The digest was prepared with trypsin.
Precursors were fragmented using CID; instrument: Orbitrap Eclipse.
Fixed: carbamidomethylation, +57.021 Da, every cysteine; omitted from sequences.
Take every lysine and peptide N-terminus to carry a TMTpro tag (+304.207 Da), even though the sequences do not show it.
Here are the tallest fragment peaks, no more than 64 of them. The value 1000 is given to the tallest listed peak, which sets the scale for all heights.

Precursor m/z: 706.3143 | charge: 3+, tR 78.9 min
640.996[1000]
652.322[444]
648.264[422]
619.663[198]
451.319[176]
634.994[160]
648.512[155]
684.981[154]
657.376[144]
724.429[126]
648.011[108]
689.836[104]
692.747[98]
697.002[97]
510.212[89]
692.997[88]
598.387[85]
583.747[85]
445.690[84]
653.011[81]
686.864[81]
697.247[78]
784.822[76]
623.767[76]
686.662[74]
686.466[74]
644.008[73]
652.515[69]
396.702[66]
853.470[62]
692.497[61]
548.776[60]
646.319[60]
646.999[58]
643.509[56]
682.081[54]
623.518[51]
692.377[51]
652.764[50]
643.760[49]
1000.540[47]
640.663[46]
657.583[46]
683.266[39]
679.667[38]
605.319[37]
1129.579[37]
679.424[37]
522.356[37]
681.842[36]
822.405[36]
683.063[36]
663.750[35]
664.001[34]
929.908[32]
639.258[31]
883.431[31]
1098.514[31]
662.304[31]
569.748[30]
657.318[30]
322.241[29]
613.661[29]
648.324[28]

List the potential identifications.
RM[Oxidation]S[Phospho]DEFEGS[Phospho]FK
Posterior probability: 0.99
Could also be: none found

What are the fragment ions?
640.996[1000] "unassigned"
652.322[444] "unassigned"
648.264[422] "b7++"
619.663[198] "unassigned"
451.319[176] "y1"
634.994[160] "unassigned"
648.512[155] "unassigned"
684.981[154] "p-CH4SO+++"
657.376[144] "unassigned"
724.429[126] "y4-H3PO4"
648.011[108] "unassigned"
689.836[104] "unassigned"
692.747[98] "unassigned"
697.002[97] "unassigned"
510.212[89] "b5++"
692.997[88] "unassigned"
598.387[85] "y2"
583.747[85] "b6++"
445.690[84] "b4++"
653.011[81] "unassigned"
686.864[81] "unassigned"
697.247[78] "unassigned"
784.822[76] "b10-H3PO4++"
623.767[76] "unassigned"
686.662[74] "unassigned"
686.466[74] "unassigned"
644.008[73] "unassigned"
652.515[69] "unassigned"
396.702[66] "b4-H3PO4++"
853.470[62] "y5-H3PO4"
692.497[61] "unassigned"
548.776[60] "unassigned"
646.319[60] "unassigned"
646.999[58] "unassigned"
643.509[56] "unassigned"
682.081[54] "unassigned"
623.518[51] "unassigned"
692.377[51] "unassigned"
652.764[50] "unassigned"
643.760[49] "unassigned"
1000.540[47] "y6-H3PO4"
640.663[46] "unassigned"
657.583[46] "unassigned"
683.266[39] "unassigned"
679.667[38] "unassigned"
605.319[37] "unassigned"
1129.579[37] "y7-H3PO4"
679.424[37] "unassigned"
522.356[37] "unassigned"
681.842[36] "unassigned"
822.405[36] "y4"
683.063[36] "unassigned"
663.750[35] "unassigned"
664.001[34] "unassigned"
929.908[32] "unassigned"
639.258[31] "b7-H2O++"
883.431[31] "unassigned"
1098.514[31] "y6"
662.304[31] "unassigned"
569.748[30] "unassigned"
657.318[30] "unassigned"
322.241[29] "unassigned"
613.661[29] "unassigned"
648.324[28] "unassigned"

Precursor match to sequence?
Since the calculated m/z is 706.3151, the error works out to -1.1 ppm.

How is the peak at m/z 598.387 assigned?
At m/z 598.387 the ion is y2, which denotes the last 2 residues (FK), charge 1+.

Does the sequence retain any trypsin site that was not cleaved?
After R1; 1 in total.